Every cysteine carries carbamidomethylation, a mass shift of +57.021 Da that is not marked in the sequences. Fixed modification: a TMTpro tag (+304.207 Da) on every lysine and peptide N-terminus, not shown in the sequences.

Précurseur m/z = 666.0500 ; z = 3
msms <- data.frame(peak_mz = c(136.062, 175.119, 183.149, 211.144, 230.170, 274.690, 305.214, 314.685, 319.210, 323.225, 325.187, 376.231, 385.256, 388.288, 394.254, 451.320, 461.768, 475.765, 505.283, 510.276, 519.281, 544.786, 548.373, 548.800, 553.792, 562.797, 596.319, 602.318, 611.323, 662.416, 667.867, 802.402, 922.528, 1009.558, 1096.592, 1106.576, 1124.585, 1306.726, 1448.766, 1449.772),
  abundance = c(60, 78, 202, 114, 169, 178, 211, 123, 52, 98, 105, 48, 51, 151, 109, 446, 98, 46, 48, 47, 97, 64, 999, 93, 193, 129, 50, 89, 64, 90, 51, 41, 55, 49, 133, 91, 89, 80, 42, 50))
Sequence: RDSSSLSSPLNPK
Confidence in the match: 0.99
Modifications: only the fixed ones
Precursor error: +1.8 ppm
Share of listed intensity explained: 70%
Bonds covered: 7 of 12
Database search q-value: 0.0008
Stretches of unproven order: R1-L6
Ions assigned:
int. PL-CO	183.149
int. PL	211.144
y2 2+	274.690
tag ion	305.214
int. PLN	325.187
y1	451.320
b6 2+	475.765
b7-H2O 2+	510.276
b7 2+	519.281
y2	548.373
b8-H2O 2+	553.792
b8 2+	562.797
b9-H2O 2+	602.318
b9 2+	611.323
y3	662.416
b10 2+	667.867
a8	1096.592
b8-H2O	1106.576
b8	1124.585
b11	1448.766
b11 isotope	1449.772

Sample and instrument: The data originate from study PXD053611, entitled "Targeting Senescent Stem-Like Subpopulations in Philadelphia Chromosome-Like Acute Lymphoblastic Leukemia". The specimen is from Mus musculus. The sample: run type: fraction series; material: leukemia cells from xenograft; health: CRLF2-rearranged Ph-like B-cell acute lymphoblastic leukemia; treatment: ruxolitinib in vivo; extract: TiO2 phosphopeptide enrichment; mixed channels: ruxolitinib 0, 3, 7, 28, 56 days in two xenograft models; fraction: 14. Digest: trypsin. The measurements used Q Exactive HF as the mass spectrometer and HCD for fragmentation.